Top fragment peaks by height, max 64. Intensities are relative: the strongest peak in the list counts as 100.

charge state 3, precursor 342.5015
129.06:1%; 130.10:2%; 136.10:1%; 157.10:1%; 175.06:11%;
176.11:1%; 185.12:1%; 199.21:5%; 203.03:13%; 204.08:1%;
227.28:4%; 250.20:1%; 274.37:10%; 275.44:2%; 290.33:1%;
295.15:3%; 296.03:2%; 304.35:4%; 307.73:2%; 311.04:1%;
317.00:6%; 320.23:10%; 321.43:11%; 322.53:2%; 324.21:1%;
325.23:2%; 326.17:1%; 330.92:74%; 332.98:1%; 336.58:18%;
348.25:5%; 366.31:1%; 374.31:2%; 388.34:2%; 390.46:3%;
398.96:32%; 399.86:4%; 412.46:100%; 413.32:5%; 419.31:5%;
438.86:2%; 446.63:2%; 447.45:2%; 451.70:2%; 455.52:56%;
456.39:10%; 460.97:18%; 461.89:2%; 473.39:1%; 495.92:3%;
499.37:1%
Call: DSYIKEDR (prob. 99%)
PTMs: none
Chemical formula: C43H68N12O17
Precursor mass error: +0.1 ppm
Bonds covered: 6 of 7
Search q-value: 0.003
Neutral mass: 1024.483 Da
Fragment annotation: y6++ at 412.46, y5++ at 330.92, y7++ at 455.52, prec-H2O+++ at 336.58, b2 at 203.03, y1 at 175.06, y4++ at 274.37, y3 at 419.31

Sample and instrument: Species listed for the study: Bathymodiolus thermophilus and Bathymodiolus azoricus. Sample details: material: gill tissue. Protease used: trypsin. Fragment masses are of low resolution, good to about 0.5 m/z.